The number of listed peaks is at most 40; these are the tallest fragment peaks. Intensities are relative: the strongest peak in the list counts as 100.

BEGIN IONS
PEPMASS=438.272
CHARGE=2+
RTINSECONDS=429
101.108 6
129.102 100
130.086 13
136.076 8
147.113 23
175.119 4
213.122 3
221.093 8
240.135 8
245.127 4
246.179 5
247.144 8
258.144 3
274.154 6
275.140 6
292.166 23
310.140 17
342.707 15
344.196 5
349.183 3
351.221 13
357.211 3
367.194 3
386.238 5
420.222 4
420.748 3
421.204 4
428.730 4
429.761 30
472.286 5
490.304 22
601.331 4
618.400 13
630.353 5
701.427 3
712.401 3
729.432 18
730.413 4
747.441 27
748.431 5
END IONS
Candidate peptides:
* KEKPFVK, 99%
Calculated mass: 874.5276 Da
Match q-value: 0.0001
Organism: Methanococcus maripaludis
Identified fragments:
101.108: a1
129.102: y1-H2O
130.086: y1-NH3
147.113: y1
240.135: b2-H2O
245.127: internal PF
246.179: y2
247.144: internal FV
258.144: b2
344.196: internal PFV
386.238: b3
429.761: p-NH3 2+
490.304: y4
618.400: y5
630.353: b5
712.401: b6-NH3
729.432: b6
730.413: y6-NH3
747.441: y6

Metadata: The study covers Nitratidesulfovibrio vulgaris str. Hildenborough and Methanococcus maripaludis S2. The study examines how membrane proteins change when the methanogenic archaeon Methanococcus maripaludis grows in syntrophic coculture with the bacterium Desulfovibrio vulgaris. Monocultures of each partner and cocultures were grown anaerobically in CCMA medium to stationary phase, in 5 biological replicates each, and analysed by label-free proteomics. The sample: treatment: monoculture; material: whole cells; medium: CCMA medium, anaerobic, 37 °C; time: stationary phase. The digest was prepared with trypsin. Which instrument and fragmentation? Orbitrap Exploris 480 and HCD.